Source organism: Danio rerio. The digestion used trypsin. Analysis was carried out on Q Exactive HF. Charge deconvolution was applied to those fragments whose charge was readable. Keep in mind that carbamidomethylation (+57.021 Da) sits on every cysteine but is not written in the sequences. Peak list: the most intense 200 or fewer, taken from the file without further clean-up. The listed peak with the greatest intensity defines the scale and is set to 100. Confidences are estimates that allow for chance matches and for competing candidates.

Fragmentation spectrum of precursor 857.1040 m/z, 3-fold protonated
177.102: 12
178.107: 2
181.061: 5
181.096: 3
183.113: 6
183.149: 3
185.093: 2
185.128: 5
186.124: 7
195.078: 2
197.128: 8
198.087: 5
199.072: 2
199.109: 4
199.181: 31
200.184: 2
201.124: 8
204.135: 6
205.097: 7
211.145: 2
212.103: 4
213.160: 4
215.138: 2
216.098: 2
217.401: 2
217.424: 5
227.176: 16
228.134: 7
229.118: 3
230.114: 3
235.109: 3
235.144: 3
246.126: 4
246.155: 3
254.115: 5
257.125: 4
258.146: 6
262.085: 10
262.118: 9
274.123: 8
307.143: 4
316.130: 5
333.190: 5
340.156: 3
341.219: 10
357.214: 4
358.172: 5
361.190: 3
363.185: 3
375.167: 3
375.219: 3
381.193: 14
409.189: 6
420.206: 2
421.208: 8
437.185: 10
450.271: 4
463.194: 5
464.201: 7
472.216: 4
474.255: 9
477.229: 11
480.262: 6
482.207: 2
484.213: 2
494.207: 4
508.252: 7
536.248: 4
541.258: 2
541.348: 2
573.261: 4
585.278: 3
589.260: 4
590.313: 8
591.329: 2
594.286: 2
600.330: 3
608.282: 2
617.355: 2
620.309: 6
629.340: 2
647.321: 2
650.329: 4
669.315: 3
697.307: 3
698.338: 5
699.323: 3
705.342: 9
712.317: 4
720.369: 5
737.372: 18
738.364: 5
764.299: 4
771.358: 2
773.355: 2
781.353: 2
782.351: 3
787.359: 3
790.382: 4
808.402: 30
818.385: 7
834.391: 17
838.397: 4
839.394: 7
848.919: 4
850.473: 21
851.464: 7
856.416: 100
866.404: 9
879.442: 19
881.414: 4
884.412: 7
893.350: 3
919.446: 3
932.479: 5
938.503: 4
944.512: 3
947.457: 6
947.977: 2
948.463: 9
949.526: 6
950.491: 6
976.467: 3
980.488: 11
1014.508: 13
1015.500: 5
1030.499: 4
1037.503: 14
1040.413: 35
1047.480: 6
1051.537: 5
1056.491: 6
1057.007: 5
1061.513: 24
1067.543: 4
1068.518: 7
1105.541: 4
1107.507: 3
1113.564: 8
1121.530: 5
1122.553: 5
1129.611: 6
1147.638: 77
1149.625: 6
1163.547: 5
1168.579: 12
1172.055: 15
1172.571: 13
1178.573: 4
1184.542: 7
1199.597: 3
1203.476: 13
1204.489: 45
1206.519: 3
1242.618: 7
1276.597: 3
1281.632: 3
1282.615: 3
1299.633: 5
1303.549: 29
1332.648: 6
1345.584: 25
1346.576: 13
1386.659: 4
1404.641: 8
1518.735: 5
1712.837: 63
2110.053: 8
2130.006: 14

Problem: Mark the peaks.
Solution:
199.181,a2
1061.513,y9
834.391,y7
227.176,b2
1172.055,y21^2+
2130.006,y19
477.229,y4
341.219,b3
705.342,y6
590.313,y5
258.146,y2-H2O
947.457,y8
1332.648,y12
409.189,y7-NH3^2+
1056.491,y19-H2O^2+
1518.735,y13
1057.007,y19-NH3^2+
1163.547,y21-NH3^2+
1051.537,b10
363.185,y3
230.114,y4-H2O^2+
919.446,y16-NH3^2+
200.184,a2 13C

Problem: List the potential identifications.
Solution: IINVSSTAHQWGTINLEDINSEK 0.99

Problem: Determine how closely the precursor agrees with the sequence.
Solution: By calculation the m/z is 857.1013, which means an error of +3.2 ppm.

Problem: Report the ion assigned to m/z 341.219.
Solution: m/z 341.219 is due to b3, that is, the first 3 residues (IIN), charge 1+.

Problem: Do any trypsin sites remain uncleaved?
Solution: Zero missed sites.

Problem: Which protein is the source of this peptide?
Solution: NADP-retinol dehydrogenase (rdh12l, A0A8M1N3S3), residues 150 to 172.